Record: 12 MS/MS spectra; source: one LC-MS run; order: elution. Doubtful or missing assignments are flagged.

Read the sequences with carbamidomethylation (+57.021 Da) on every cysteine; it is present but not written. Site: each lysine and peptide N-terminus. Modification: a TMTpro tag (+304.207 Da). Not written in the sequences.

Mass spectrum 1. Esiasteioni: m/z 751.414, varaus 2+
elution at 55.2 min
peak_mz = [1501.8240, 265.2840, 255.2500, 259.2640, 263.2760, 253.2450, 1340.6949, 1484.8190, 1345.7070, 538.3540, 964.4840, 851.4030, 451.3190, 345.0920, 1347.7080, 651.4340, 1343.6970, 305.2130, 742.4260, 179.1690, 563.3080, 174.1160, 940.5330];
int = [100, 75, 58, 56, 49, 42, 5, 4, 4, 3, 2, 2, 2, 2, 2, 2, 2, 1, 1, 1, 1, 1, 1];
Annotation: 305.2130 -> tag ion; 451.3190 -> y1; 538.3540 -> y2; 563.3080 -> b3; 651.4340 -> y3; 742.4260 -> precursor-H2O^2+; 851.4030 -> b5; 964.4840 -> b6; 1501.8240 -> precursor
Peptide: GNSCQLSK
Est. probability: 80%
Not ruled out: none
Measured neutral mass: 1500.813 Da

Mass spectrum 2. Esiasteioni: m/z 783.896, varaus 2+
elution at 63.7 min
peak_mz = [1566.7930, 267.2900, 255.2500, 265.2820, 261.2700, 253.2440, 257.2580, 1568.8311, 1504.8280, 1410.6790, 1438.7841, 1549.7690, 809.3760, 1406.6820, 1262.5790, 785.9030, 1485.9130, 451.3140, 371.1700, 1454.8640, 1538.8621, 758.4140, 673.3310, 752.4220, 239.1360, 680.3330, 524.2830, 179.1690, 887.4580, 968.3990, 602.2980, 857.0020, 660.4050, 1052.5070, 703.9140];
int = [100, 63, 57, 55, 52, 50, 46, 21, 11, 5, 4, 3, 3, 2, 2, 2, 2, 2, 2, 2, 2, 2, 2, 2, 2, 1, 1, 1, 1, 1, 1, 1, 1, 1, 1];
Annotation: 451.3140 -> y1; 524.2830 -> a2; 680.3330 -> b3; 758.4140 -> y3; 809.3760 -> b4; 887.4580 -> y4; 1566.7930 -> precursor
Peptide: CSQECFK
Est. probability: 35%
Not ruled out: none
Measured neutral mass: 1565.777 Da

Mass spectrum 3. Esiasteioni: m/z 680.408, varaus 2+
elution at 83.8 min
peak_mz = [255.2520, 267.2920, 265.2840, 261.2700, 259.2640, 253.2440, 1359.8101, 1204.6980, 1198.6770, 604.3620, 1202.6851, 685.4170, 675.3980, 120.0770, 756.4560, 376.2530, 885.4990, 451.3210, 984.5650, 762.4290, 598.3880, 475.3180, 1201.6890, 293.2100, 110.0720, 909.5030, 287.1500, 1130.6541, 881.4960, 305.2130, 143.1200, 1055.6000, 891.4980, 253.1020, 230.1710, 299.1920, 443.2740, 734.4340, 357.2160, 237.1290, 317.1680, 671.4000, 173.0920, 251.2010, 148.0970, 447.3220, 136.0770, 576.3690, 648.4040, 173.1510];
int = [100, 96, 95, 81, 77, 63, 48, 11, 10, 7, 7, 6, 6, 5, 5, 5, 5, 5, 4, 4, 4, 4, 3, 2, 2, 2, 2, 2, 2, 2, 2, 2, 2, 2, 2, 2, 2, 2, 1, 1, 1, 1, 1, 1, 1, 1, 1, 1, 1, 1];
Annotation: 305.2130 -> tag ion; 376.2530 -> b1; 447.3220 -> a2; 451.3210 -> y1; 475.3180 -> b2; 576.3690 -> a3; 598.3880 -> y2; 604.3620 -> b3; 671.4000 -> precursor-H2O^2+; 675.3980 -> b4; 685.4170 -> y3; 734.4340 -> a5; 756.4560 -> y4; 762.4290 -> b5; 885.4990 -> y5; 891.4980 -> b6-H2O; 909.5030 -> b6; 984.5650 -> y6; 1359.8101 -> precursor
Peptide: AVEASFK
Est. probability: 90%
Not ruled out: none
Theoretical neutral mass: 1358.8055 Da
Intensity explained: 16%
Backbone bonds with an ion: 6 of 6
Measured neutral mass: 1358.801 Da

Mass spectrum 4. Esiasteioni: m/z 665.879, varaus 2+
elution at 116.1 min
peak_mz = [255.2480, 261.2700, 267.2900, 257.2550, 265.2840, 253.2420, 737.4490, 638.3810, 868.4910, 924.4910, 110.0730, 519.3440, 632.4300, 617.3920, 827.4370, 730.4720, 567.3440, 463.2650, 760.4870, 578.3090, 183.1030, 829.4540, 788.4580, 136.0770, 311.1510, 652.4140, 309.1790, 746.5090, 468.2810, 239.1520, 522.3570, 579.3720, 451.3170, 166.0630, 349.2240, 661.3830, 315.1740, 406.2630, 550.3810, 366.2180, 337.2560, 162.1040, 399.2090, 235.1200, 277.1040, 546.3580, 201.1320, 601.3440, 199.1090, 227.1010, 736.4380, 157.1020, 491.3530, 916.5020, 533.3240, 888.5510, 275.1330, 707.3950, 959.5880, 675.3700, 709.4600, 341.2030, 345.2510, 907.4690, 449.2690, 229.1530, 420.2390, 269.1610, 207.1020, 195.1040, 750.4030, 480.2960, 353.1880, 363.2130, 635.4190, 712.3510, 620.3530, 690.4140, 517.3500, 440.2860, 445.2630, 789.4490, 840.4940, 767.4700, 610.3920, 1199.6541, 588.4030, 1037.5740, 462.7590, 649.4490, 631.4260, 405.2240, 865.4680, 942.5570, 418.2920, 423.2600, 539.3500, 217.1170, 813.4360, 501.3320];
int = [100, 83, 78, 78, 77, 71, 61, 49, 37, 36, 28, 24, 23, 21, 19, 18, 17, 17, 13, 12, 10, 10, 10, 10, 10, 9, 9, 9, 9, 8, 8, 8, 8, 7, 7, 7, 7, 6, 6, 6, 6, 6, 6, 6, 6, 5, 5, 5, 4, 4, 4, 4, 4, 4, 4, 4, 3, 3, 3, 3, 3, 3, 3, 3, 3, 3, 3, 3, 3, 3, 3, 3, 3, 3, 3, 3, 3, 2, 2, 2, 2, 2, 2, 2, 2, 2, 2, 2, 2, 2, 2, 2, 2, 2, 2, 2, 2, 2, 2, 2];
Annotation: 110.0730 -> imm H; 136.0770 -> imm Y; 269.1610 -> y2; 440.2860 -> a1; 463.2650 -> y4; 468.2810 -> b1; 539.3500 -> a2; 567.3440 -> b2; 610.3920 -> a3; 638.3810 -> b3; 709.4600 -> a4; 737.4490 -> b4; 840.4940 -> a5; 868.4910 -> b5; 1199.6541 -> b8
Peptide: YVAVMPPHI
Est. probability: 99%
Not ruled out: none
Theoretical neutral mass: 1329.7440 Da
Intensity explained: 20%
Backbone bonds with an ion: 7 of 8
Measured neutral mass: 1329.743 Da

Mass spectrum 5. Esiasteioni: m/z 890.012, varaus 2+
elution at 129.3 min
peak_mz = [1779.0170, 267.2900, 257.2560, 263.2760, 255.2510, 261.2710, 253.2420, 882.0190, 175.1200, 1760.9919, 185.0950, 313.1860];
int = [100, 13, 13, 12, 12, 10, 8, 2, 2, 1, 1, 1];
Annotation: 175.1200 -> y1; 1779.0170 -> precursor
Peptide: DTSSPSILTLTAIR
Est. probability: 60%
Not ruled out: none
Measured neutral mass: 1778.009 Da

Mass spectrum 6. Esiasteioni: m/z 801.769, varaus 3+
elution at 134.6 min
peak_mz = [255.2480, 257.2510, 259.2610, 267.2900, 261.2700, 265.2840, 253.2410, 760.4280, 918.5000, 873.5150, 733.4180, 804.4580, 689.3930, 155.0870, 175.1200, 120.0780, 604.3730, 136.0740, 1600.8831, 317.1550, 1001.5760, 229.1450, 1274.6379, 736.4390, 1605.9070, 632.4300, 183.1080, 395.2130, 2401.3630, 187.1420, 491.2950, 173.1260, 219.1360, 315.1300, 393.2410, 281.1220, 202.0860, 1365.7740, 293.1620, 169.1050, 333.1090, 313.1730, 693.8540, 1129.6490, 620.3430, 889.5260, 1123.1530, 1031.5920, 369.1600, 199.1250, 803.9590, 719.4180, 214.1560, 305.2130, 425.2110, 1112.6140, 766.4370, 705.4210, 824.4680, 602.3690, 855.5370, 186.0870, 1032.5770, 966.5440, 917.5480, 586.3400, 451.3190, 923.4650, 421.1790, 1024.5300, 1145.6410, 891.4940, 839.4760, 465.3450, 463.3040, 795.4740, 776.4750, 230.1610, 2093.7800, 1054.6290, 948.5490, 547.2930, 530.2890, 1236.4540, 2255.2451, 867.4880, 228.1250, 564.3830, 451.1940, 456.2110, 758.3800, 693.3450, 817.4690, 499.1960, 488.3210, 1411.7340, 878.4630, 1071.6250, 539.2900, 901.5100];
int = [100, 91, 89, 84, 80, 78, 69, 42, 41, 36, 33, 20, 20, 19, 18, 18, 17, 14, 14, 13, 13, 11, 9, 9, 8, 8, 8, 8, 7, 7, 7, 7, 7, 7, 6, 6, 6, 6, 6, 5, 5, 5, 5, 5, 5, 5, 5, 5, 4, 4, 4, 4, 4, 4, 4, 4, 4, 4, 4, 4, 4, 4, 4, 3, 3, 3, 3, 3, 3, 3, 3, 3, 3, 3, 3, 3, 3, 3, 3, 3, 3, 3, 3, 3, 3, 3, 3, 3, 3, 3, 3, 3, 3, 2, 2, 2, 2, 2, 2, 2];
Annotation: 175.1200 -> y1; 305.2130 -> tag ion; 315.1300 -> int EAN; 463.3040 -> a1; 488.3210 -> y4; 491.2950 -> b1; 602.3690 -> y5; 604.3730 -> b2; 689.3930 -> y6; 705.4210 -> a3; 733.4180 -> b3; 760.4280 -> y7; 804.4580 -> b4; 873.5150 -> y8; 918.5000 -> b5; 1001.5760 -> y9; 1031.5920 -> b6; 1112.6140 -> y10-NH3; 1129.6490 -> y10; 1145.6410 -> b7
Peptide: WIEANLNEQQIASNTLVR
Est. probability: 99%
Not ruled out: none
Theoretical neutral mass: 2402.2879 Da
Intensity explained: 23%
Backbone bonds with an ion: 15 of 17
Measured neutral mass: 2402.285 Da

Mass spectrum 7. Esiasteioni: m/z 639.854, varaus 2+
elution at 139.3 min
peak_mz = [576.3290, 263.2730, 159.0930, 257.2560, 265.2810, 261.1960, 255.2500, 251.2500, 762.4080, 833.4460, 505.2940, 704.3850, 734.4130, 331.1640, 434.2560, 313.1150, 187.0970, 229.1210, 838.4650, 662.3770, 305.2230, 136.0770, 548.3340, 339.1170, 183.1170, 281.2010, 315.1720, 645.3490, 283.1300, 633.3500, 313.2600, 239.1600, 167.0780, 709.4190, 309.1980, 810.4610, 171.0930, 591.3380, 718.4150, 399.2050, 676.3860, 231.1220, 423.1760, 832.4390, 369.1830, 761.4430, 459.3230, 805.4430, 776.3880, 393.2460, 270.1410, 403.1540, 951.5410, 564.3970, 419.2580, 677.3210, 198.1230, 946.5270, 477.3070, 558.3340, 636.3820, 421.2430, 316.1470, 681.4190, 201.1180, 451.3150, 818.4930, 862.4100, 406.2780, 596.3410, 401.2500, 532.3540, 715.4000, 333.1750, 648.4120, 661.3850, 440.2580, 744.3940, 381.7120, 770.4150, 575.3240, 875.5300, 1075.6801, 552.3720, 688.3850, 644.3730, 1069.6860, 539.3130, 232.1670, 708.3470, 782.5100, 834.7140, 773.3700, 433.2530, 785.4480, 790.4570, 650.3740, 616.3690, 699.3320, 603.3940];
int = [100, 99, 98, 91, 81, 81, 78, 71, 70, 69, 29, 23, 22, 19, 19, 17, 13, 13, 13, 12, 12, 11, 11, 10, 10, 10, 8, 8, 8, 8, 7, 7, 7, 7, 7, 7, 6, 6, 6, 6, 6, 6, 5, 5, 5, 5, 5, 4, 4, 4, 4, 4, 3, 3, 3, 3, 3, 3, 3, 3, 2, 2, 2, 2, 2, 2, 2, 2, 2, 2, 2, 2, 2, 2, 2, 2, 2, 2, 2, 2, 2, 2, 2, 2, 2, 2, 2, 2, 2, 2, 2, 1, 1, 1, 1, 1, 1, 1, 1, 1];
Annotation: 159.0930 -> imm W; 316.1470 -> y3-NH3; 333.1750 -> y3; 434.2560 -> b1; 505.2940 -> b2; 548.3340 -> a3; 576.3290 -> b3; 734.4130 -> a4; 744.3940 -> b4-H2O; 762.4080 -> b4; 833.4460 -> b5; 946.5270 -> b6
Peptide: EAAWAISNL
Est. probability: 95%
Not ruled out: none
Theoretical neutral mass: 1277.6940 Da
Intensity explained: 32%
Backbone bonds with an ion: 6 of 8
Measured neutral mass: 1277.693 Da

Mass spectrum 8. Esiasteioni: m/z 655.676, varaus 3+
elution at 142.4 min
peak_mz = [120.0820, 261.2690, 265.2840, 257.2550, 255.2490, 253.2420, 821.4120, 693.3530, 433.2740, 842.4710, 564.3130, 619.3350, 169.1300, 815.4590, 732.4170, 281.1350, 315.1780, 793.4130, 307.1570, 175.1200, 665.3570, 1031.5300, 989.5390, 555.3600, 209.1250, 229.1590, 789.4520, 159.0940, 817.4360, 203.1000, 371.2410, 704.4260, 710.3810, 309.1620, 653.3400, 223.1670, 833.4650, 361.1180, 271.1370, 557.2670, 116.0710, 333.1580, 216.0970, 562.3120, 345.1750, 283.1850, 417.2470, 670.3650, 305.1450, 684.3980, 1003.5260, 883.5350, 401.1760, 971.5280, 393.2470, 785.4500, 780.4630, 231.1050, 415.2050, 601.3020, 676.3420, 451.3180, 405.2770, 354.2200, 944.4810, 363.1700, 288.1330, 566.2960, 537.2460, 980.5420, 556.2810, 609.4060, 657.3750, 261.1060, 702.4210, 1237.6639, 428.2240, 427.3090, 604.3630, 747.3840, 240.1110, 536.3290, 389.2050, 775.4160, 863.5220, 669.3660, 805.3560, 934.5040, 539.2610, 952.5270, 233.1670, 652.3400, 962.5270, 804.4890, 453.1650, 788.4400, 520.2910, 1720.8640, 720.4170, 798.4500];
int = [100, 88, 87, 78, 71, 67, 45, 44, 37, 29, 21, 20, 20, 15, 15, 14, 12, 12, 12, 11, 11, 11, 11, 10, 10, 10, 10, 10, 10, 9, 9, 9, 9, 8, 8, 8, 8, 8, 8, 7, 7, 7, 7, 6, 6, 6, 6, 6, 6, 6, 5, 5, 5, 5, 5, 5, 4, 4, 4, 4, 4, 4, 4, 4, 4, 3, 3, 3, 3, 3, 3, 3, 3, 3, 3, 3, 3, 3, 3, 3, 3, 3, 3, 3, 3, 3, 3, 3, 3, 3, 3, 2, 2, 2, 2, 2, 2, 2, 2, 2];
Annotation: 120.0820 -> imm F; 175.1200 -> y1; 271.1370 -> int QAA; 405.2770 -> a1; 428.2240 -> y4; 433.2740 -> b1; 539.2610 -> y5-NH3; 556.2810 -> y5; 564.3130 -> b2; 652.3400 -> y6-NH3; 665.3570 -> a3; 669.3660 -> y6; 693.3530 -> b3; 793.4130 -> a4; 821.4120 -> b4; 934.5040 -> b5; 944.4810 -> y8; 1003.5260 -> b6-H2O; 1031.5300 -> y9
Peptide: QMEQISQFLQAAE(-h2o)R
Est. probability: 80%
Not ruled out: none
Measured neutral mass: 1964.006 Da

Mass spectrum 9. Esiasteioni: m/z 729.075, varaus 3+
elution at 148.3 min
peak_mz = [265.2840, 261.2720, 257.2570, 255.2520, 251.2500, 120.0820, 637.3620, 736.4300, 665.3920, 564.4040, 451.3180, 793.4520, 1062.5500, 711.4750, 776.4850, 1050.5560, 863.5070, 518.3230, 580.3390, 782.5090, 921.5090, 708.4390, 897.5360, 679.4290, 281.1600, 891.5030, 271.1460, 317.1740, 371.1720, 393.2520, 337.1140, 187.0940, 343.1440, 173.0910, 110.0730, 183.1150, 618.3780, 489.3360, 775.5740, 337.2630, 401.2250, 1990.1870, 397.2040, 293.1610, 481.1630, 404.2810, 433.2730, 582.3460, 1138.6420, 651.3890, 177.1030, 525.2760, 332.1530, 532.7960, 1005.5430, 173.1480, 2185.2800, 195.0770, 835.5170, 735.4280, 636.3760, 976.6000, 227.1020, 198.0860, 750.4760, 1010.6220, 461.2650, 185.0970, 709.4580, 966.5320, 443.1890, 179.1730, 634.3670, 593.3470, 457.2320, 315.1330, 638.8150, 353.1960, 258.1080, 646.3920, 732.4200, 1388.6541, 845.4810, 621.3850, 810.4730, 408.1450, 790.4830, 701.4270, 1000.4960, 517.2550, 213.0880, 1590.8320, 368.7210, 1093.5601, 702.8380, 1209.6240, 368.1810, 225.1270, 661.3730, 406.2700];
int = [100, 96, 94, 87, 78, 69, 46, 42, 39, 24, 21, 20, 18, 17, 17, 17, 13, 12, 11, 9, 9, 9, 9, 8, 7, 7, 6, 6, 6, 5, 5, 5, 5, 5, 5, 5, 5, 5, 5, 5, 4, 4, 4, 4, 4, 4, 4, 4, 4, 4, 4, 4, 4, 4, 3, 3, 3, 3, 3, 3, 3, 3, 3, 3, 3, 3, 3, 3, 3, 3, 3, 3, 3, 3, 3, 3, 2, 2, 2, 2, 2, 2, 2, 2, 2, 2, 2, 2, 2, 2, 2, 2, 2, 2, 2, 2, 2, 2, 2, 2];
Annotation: 120.0820 -> imm F; 404.2810 -> b1; 518.3230 -> b2; 564.4040 -> y2; 582.3460 -> y8-NH3^2+; 665.3920 -> b3; 679.4290 -> y3; 776.4850 -> y4; 863.5070 -> y5; 891.5030 -> b5; 976.6000 -> y6; 1005.5430 -> b6; 1062.5500 -> b7; 1209.6240 -> b8
Peptide: VNFPENGFLSPDKL
Est. probability: 99%
Not ruled out: none
Theoretical neutral mass: 2184.2076 Da
Intensity explained: 20%
Backbone bonds with an ion: 11 of 13
Measured neutral mass: 2184.203 Da

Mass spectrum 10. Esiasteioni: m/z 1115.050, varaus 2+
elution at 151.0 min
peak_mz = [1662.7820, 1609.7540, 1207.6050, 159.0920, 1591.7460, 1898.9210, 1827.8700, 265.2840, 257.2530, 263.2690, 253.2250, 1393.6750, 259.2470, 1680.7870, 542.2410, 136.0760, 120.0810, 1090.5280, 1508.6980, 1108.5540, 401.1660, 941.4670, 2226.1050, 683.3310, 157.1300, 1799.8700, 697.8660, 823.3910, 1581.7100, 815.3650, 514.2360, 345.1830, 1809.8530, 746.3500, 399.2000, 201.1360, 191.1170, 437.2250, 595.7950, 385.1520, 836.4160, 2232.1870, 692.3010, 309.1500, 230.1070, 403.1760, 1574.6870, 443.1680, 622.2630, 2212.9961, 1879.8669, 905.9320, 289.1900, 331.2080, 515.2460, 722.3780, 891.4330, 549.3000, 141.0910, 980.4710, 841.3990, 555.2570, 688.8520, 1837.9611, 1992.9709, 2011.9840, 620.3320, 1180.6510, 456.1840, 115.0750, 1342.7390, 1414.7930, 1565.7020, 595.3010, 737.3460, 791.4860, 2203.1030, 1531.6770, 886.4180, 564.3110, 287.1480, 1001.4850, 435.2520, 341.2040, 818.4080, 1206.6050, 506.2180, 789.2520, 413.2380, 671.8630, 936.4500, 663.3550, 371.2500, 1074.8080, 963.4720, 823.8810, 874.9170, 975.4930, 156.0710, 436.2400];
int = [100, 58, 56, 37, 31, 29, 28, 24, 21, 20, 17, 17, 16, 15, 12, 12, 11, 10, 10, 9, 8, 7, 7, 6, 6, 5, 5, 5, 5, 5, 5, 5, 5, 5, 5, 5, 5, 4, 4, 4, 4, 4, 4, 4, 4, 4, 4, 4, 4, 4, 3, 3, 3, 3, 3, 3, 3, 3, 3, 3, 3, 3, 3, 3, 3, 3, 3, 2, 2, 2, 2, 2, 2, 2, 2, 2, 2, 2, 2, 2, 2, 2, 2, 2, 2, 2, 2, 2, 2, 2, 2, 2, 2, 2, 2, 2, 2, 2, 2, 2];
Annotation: 120.0810 -> imm F; 159.0920 -> imm W; 549.3000 -> y5; 564.3110 -> b2; 620.3320 -> y6; 722.3780 -> b4; 818.4080 -> b5-H2O; 836.4160 -> b5; 980.4710 -> b7; 1090.5280 -> b8-H2O; 1108.5540 -> b8; 1207.6050 -> b9; 1393.6750 -> b10; 1508.6980 -> b11; 1591.7460 -> b12-H2O; 1609.7540 -> b12; 1662.7820 -> b13-H2O; 1680.7870 -> b13; 1799.8700 -> a14; 1809.8530 -> b14-H2O; 1827.8700 -> b14; 1898.9210 -> b15; 2011.9840 -> b16
Peptide: MQGTNGSQVWDTAFAIQA
Est. probability: 99%
Not ruled out: none
Theoretical neutral mass: 2228.0857 Da
Intensity explained: 56%
Backbone bonds with an ion: 13 of 17
Measured neutral mass: 2228.085 Da

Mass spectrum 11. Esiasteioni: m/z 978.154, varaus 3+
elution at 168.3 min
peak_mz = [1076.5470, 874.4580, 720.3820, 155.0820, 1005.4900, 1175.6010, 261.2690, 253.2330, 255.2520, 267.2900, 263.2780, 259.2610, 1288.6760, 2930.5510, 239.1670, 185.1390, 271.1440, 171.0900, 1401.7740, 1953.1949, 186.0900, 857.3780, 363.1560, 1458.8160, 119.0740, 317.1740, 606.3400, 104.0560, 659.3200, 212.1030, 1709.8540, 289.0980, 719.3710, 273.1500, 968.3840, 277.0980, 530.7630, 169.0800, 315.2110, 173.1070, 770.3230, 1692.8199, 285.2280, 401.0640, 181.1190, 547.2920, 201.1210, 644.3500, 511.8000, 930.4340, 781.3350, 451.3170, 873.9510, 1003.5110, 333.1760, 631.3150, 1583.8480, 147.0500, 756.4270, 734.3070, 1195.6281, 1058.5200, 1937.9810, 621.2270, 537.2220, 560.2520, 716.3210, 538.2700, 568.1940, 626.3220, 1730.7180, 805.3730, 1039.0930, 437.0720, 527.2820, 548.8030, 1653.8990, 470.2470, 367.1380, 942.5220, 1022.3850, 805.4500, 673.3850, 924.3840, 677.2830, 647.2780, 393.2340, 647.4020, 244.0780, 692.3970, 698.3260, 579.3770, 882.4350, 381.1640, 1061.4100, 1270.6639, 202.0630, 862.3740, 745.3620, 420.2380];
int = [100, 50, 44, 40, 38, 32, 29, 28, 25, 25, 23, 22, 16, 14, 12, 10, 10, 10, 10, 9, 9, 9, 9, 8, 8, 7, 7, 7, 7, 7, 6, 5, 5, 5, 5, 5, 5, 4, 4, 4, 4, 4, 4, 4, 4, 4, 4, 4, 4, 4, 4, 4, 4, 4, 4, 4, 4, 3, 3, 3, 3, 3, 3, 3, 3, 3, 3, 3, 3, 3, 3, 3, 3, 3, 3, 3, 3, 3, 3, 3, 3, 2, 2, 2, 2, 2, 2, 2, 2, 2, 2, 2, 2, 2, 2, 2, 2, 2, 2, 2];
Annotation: 289.0980 -> int CGA; 420.2380 -> b1; 606.3400 -> b3; 720.3820 -> b4; 874.4580 -> b6; 1005.4900 -> b7; 1058.5200 -> b8-H2O; 1076.5470 -> b8; 1175.6010 -> b9; 1270.6639 -> b10-H2O; 1288.6760 -> b10; 1401.7740 -> b11; 1458.8160 -> b12
Peptide: DSVNPGMAVLLGCGALSSTCGQLASY
Est. probability: 85%
Not ruled out: none
Theoretical neutral mass: 2931.4101 Da
Intensity explained: 37%
Backbone bonds with an ion: 10 of 25
Measured neutral mass: 2931.440 Da

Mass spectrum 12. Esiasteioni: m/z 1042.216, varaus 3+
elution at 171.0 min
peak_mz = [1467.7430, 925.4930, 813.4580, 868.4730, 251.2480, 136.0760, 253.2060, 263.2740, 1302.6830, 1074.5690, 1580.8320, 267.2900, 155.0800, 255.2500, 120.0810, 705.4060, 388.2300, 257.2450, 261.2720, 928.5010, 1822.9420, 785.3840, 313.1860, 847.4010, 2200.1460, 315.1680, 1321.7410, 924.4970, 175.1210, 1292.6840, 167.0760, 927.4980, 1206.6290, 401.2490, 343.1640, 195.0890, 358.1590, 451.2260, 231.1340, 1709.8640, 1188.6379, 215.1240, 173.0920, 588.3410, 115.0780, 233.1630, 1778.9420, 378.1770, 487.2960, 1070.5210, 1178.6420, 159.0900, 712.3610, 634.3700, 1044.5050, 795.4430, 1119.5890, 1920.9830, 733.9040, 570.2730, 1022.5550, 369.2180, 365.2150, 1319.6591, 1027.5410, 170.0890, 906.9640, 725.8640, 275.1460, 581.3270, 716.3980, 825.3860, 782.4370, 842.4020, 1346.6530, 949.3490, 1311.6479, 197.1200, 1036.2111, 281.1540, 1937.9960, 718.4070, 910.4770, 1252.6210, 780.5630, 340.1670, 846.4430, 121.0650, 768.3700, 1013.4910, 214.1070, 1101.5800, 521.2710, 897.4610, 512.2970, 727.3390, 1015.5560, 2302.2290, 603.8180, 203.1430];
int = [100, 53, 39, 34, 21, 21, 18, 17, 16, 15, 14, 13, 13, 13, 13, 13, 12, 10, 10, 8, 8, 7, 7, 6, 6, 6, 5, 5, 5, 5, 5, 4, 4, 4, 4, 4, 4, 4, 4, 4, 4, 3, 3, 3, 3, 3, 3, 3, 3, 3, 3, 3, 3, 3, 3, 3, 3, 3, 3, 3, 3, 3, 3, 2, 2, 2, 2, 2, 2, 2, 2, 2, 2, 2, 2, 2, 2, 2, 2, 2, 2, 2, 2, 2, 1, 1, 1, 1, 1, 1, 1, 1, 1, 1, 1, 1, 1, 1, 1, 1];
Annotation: 120.0810 -> imm F; 136.0760 -> imm Y; 155.0800 -> int GP; 175.1210 -> y1; 313.1860 -> int VGVG; 358.1590 -> int EID; 388.2300 -> y4; 487.2960 -> y5; 588.3410 -> y6; 634.3700 -> b3; 705.4060 -> b4; 716.3980 -> y7; 795.4430 -> y8-H2O; 813.4580 -> y8; 868.4730 -> b5; 910.4770 -> y9-NH3; 925.4930 -> b6; 927.4980 -> y9; 1022.5550 -> b7; 1036.2111 -> precursor-H2O^3+; 1074.5690 -> y10; 1101.5800 -> b8-H2O; 1119.5890 -> b8; 1178.6420 -> a9; 1188.6379 -> b9-H2O; 1206.6290 -> b9; 1302.6830 -> y12; 1467.7430 -> b11; 1580.8320 -> b12; 1709.8640 -> b13; 1822.9420 -> b14; 1920.9830 -> b15-NH3; 1937.9960 -> b15; 2200.1460 -> y20
Peptide: LTDAYGPPSNFLEIDIFNPQTVGVGR
Est. probability: 99%
Not ruled out: none
Theoretical neutral mass: 3123.6202 Da
Intensity explained: 61%
Backbone bonds with an ion: 20 of 25
Measured neutral mass: 3123.626 Da

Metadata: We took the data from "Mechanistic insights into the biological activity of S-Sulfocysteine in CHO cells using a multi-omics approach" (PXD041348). Species: Cricetulus griseus. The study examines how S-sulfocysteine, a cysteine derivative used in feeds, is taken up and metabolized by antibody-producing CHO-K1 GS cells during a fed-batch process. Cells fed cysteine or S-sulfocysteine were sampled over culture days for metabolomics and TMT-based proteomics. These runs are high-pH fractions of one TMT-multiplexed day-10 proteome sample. Sample details: run type: fraction series; strain: CHO-K1 GS; material: cells; extract: tryptic peptides, high pH reversed-phase fraction; fraction: fraction 3. Digestion protease: trypsin. Acquisition was done on timsTOF Pro.